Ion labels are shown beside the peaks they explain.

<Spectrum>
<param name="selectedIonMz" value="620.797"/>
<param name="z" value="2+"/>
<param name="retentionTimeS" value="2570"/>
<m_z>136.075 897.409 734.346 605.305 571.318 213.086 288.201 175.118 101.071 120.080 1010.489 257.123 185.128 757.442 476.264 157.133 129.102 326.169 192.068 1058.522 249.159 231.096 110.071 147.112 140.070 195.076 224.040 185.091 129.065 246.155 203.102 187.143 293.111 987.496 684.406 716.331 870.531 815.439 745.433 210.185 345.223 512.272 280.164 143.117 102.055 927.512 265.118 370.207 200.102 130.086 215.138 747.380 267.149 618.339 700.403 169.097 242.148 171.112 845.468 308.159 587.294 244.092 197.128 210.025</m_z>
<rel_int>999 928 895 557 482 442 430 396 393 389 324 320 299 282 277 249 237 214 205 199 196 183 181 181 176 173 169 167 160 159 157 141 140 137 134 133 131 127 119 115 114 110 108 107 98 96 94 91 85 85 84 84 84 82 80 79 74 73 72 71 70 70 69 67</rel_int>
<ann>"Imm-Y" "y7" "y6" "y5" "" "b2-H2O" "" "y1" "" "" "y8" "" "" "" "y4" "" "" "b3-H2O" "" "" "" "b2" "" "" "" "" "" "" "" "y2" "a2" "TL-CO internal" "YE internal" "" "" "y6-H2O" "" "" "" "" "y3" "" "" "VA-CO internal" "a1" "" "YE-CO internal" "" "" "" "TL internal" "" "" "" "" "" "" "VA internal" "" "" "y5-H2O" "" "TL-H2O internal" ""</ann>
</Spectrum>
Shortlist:
1. ETLYEEMVAR 0.99
Mods: none
Intensity explained: 49%
Precursor neutral mass: 1239.579 Da
Another precursor seems to contribute: GAQILPTLAEVK (2+, m/z 620.37): b2 = 129.065; y1 = 147.112; b3 = 257.123; b4 = 370.207; y7 = 757.442; y8 = 870.531

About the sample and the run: Protease used: trypsin. Data acquired on Q Exactive HF.